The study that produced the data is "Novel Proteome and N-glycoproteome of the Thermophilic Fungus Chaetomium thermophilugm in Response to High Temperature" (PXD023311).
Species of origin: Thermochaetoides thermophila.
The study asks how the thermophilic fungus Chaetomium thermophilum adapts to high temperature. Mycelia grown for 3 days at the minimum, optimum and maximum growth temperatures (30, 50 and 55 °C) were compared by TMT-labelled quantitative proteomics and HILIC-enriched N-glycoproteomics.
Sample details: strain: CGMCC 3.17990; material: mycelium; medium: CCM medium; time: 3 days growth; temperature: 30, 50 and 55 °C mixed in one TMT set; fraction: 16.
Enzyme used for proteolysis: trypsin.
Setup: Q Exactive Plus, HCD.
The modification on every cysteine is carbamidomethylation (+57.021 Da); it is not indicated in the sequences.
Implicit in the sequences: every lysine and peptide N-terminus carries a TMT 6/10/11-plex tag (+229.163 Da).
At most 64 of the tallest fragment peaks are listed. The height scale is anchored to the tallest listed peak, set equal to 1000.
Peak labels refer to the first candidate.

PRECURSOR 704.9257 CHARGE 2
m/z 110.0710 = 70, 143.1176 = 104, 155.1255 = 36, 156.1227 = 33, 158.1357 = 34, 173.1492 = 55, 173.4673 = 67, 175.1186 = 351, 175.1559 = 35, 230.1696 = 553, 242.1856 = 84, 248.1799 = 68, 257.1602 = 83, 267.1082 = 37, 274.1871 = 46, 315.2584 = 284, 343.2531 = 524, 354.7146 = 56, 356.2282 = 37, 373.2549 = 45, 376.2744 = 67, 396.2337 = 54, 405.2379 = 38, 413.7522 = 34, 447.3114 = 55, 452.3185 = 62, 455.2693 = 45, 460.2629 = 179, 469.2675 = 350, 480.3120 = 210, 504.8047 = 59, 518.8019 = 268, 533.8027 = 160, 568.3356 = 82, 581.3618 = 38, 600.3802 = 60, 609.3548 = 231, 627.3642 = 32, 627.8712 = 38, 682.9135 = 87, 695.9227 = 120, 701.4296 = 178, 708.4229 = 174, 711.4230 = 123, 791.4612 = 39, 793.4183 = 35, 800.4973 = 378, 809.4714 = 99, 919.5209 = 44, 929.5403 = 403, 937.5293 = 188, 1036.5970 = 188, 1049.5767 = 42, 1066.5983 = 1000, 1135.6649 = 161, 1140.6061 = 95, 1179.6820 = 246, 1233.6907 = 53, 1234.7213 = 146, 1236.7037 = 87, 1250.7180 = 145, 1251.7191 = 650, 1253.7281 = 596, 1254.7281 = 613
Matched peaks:
1066.60  y9
230.17  whole tag
343.25  b1
929.54  y8
800.50  y7
175.12  y1
469.27  b6++
315.26  a1
518.80  b7++
609.35  b3
480.31  b2
1036.60  b7
937.53  b6
460.26  b6-H2O++
701.43  y6
708.42  b4
1135.66  b8
533.80  y9++
695.92  precursor-H2O++
809.47  b5
257.16  y2-NH3
568.34  b8++
110.07  imm(H)
452.32  a2
600.38  y5
396.23  b5-H2O++
274.19  y2
373.25  y3
919.52  b6-H2O
1049.58  y9-NH3
791.46  b5-H2O
581.36  a3
405.24  b5++
356.23  y3-NH3
267.11  internal HE
Best hit: LHEVTQVVVR
Assignment confidence: almost certain
Other contenders: nothing close
Mods: only the fixed ones
Molecular formula: C60[13C]4H110N17[15N]O17
Calculated mass: 1407.8401 Da
Precursor error: -2.3 ppm
Matched intensity: 64%
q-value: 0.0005
From protein: Ribonucleoside-diphosphate reductase (CTHT_0007080, G0RYL1)
Protein positions: 467-476